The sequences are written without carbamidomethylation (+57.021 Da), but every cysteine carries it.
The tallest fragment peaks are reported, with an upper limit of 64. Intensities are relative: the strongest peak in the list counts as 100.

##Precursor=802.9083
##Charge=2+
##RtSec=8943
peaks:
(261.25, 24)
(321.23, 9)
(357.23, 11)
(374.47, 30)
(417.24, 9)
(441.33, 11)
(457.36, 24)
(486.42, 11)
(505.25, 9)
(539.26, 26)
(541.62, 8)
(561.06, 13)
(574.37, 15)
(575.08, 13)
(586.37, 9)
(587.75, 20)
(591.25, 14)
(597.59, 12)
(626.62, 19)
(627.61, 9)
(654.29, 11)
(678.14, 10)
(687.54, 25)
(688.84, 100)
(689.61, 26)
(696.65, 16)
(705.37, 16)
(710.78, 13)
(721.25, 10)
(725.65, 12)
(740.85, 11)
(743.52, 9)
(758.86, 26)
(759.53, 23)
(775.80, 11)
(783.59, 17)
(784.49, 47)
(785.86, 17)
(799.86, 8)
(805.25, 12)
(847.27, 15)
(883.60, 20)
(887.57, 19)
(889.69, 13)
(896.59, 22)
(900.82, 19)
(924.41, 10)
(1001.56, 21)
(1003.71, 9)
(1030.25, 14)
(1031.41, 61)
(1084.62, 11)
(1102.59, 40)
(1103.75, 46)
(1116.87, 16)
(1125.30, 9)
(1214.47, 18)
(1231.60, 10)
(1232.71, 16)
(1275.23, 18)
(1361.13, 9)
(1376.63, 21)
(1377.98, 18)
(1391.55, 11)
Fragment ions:
* 261.25 = y2 +NK
* 374.47 = y3 +L
* 574.37 = y5 +AE
* 687.54 = y6 +L
* 887.57 = y8 +EA
* 1001.56 = y9 +N
* 575.08 = y10^2+ +F
* 1376.63 = y12 +PM
* 688.84 = y12^2+
* 457.36 = b4
* 847.27 = b7 +FNE
* 1031.41 = b9 +AL
* 1102.59 = b10 +A
* 1231.60 = b11 +E
* 357.23 = y3-17
* 486.42 = y4-17
* 586.37 = b5-18
* 1084.62 = b10-18
Peptide candidates:
#1 [Formyl]-TVPMFNEALAELNK, probability 90%
Modified residues: formylation on the N-terminus | Theoretical neutral mass: 1603.7916 Da | Bonds covered: 10 of 13 | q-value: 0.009 | Protein match: Small ribosomal subunit protein uS2 (rpsB, P0A7V2) | Taxon: Escherichia coli | Residues the ladder does not order: T1-V2, P3-M4, N13-K14

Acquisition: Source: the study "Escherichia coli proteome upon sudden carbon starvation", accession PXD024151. The sample was obtained from Escherichia coli. Experimental condition: material: cells. Proteins were digested with trypsin. MS/MS on LTQ Orbitrap Elite, fragmentation by CID. Expect fragment mass errors of up to 0.5 m/z.